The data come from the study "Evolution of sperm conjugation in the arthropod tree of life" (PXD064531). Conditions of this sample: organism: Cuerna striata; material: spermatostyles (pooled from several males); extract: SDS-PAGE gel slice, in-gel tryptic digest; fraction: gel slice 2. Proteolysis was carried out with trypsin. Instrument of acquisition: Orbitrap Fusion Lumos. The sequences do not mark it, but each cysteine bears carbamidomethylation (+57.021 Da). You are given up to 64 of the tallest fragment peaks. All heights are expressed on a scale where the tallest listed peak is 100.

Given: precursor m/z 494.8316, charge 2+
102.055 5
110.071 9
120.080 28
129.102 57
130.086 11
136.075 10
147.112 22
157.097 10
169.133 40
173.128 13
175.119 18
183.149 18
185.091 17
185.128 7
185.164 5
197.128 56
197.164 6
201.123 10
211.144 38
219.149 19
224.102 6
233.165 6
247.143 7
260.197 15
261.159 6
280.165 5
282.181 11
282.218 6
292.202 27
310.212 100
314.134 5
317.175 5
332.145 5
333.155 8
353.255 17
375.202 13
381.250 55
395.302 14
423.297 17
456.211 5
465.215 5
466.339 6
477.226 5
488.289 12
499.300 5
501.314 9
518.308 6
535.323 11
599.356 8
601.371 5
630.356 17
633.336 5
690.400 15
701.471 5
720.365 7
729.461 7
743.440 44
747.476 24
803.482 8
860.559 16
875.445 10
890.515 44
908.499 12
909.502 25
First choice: KLFLNIIK, high, 90%
Modified residues: none; Elemental formula: C49H85N11O10; Calculated monoisotopic mass: 987.6481 Da; Error: +0.6 ppm; Explained intensity: 19%; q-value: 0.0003; Residues whose order the peaks leave open: F3-I6
Assigned peaks:
102.055 5 none
110.071 9 none
120.080 28 immonium F
129.102 57 y1-H2O+
130.086 11 y1-NH3+
136.075 10 none
147.112 22 y1+
157.097 10 none
169.133 40 none
173.128 13 none
175.119 18 none
183.149 18 none
185.091 17 none
185.128 7 none
185.164 5 none
197.128 56 none
197.164 6 none
201.123 10 none
211.144 38 none
219.149 19 none
224.102 6 none
233.165 6 none
247.143 7 none
260.197 15 y2+
261.159 6 none
280.165 5 none
282.181 11 none
282.218 6 none
292.202 27 none
310.212 100 none
314.134 5 none
317.175 5 none
332.145 5 none
333.155 8 none
353.255 17 none
375.202 13 none
381.250 55 none
395.302 14 none
423.297 17 none
456.211 5 none
465.215 5 none
466.339 6 none
477.226 5 none
488.289 12 none
499.300 5 none
501.314 9 none
518.308 6 none
535.323 11 none
599.356 8 b5-NH3+
601.371 5 none
630.356 17 none
633.336 5 none
690.400 15 none
701.471 5 a6+
720.365 7 none
729.461 7 b6+
743.440 44 none
747.476 24 y6+
803.482 8 none
860.559 16 y7+
875.445 10 none
890.515 44 none
908.499 12 none
909.502 25 none